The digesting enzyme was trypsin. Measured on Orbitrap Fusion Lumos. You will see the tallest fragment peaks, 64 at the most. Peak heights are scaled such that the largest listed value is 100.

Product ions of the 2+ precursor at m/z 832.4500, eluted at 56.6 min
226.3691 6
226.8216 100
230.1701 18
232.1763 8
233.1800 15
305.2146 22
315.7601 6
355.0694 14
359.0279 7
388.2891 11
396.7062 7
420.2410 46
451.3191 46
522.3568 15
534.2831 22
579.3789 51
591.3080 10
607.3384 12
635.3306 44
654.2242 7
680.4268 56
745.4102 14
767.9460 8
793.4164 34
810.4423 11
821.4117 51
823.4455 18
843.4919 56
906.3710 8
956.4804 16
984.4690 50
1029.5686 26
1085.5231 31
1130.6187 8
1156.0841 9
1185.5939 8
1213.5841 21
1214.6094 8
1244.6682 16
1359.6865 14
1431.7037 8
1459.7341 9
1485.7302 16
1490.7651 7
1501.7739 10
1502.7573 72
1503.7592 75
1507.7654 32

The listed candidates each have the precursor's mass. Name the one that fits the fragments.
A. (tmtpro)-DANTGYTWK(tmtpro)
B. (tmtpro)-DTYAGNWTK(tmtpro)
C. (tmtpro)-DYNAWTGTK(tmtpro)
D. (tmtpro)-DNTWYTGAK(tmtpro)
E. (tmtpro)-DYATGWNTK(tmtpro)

D: (tmtpro)-DNTWYTGAK(tmtpro).

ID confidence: very high
Labelled peaks: 305.2146 is whole tag, 420.2410 is b1, 451.3191 is y1, 522.3568 is y2, 534.2831 is b2, 579.3789 is y3, 607.3384 is a3, 635.3306 is b3, 680.4268 is y4, 793.4164 is a4, 821.4117 is b4, 823.4455 is prec-H2O++, 843.4919 is y5, 956.4804 is a5, 984.4690 is b5, 1029.5686 is y6, 1085.5231 is b6, 1130.6187 is y7, 1185.5939 is a8, 1213.5841 is b8, 1244.6682 is y8